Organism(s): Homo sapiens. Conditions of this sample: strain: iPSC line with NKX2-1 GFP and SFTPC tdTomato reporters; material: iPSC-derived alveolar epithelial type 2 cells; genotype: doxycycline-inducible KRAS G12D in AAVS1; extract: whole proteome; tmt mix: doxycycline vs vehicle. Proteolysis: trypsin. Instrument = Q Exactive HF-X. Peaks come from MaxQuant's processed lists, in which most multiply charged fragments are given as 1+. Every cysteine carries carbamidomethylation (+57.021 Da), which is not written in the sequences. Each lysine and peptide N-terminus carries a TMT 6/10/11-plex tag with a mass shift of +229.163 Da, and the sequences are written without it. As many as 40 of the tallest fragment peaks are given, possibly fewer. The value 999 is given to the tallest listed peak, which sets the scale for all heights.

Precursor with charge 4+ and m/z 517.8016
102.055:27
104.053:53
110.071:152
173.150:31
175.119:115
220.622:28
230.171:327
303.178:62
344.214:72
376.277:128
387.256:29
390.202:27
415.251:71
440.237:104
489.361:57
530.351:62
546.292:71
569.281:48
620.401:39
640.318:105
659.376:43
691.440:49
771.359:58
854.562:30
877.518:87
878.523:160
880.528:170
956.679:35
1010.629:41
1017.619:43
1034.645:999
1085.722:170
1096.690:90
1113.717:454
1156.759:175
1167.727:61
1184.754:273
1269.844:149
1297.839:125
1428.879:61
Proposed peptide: RKQLEALMAEHQR
Probability: 99%
Formula: C83[13C]8H156N26[15N]2O24S; Theoretical neutral mass: 2067.1777 Da; Explained intensity: 55%; Bond coverage: 8 of 12; Observed mass: 2067.177 Da
Explained peaks: 102.055 (E immonium) | 104.053 (M immonium) | 110.071 (H immonium) | 175.119 (y(1)) | 220.622 (y(3)²⁺) | 230.171 (intact tag) | 303.178 (y(2)) | 440.237 (y(3)) | 569.281 (y(4)) | 640.318 (y(5)) | 771.359 (y(6)) | 854.562 (b(3)-NH3) | 1085.722 (a(5)) | 1096.690 (b(5)-NH3) | 1113.717 (b(5)) | 1156.759 (a(6)) | 1167.727 (b(6)-NH3) | 1184.754 (b(6)) | 1269.844 (a(7)) | 1297.839 (b(7)) | 1428.879 (b(8))